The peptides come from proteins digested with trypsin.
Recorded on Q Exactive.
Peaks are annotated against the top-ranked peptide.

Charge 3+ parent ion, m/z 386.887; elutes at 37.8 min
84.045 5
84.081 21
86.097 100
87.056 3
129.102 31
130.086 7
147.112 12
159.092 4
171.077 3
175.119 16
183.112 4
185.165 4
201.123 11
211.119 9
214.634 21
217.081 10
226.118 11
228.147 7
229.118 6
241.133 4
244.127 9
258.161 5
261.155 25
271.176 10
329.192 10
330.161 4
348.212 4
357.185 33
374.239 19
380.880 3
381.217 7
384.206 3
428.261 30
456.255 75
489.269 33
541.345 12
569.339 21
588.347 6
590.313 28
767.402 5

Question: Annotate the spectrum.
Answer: 147.112 [y1+] | 261.155 [y2+] | 374.239 [y3+] | 489.269 [y4+] | 590.313 [y5+] | 228.147 [b2+] | 357.185 [b3+] | 456.255 [b4+] | 569.339 [b5+] | 129.102 [y1-H2O+] | 130.086 [y1-NH3+] | 244.127 [y2-NH3+] | 211.119 [b2-NH3+] | 767.402 [b7-H2O+] | 384.206 [b7-H2O++] | 329.192 [a3+] | 428.261 [a4+] | 541.345 [a5+] | 380.880 [p-H2O+++] | 201.123 [internal-EV-CO] | 217.081 [internal-TD] | 229.118 [internal-EV] | 84.045 [Imm-E-H2O] | 84.081 [Imm-K-NH3] | 86.097 [Imm-L/I] | 87.056 [Imm-N]

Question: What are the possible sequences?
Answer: AREVLTDLNK
How sure: high, 99%
Alternative assignments: n/a

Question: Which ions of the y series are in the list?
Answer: y1, y2, y3, y4 and y5.

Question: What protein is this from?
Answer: Elongation factor G (fusA, A0A9R0NRC4), residues 2 to 11.

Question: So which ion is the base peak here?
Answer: It is Imm-L/I at m/z 86.097: the immonium ion of leucine or isoleucine.

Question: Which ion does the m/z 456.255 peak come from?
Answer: mz=456.255; ion=b4+; description=the first 4 residues (AREV), charge 1+